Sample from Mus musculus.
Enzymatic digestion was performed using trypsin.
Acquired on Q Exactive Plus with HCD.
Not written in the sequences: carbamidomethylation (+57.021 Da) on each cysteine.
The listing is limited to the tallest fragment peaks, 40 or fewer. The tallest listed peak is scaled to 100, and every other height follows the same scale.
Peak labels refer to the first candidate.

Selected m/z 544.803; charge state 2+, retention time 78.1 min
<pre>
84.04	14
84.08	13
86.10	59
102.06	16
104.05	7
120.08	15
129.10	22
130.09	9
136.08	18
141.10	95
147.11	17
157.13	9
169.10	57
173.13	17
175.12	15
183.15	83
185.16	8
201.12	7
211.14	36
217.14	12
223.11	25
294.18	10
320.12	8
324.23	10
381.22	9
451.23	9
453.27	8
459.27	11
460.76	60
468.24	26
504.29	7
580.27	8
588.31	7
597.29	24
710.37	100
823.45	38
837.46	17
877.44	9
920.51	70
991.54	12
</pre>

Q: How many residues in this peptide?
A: 10 residues in total.

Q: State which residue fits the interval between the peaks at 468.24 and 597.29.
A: The match is glutamate (E): gap 129.05, residue mass 129.04.

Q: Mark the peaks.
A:
| m/z | ion |
|---|---|
| 147.11 | y1+ +K |
| 294.18 | y2+ +F |
| 468.24 | y4+ +SS |
| 597.29 | y5+ +E |
| 710.37 | y6+ +L |
| 823.45 | y7+ +I |
| 920.51 | y8+ +P |
| 460.76 | y8++ |
| 991.54 | y9+ +A |
| 169.10 | b2+ +PA |
| 129.10 | y1-H2O+ |
| 130.09 | y1-NH3+ |
| 141.10 | a2+ |
| 183.15 | internal-PI-CO |
| 211.14 | internal-PI |
| 324.23 | internal-PIL |
| 453.27 | internal-PILE |
| 84.04 | immonium E-H2O |
| 84.08 | immonium K-NH3 |
| 86.10 | immonium L/I |
| 102.06 | immonium E |
| 120.08 | immonium F |

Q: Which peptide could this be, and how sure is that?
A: PAPILESSFK
How sure: very strong

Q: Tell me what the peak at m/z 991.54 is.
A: m/z 991.54 is identified as y9+, representing the last 9 residues (APILESSFK), charge 1+.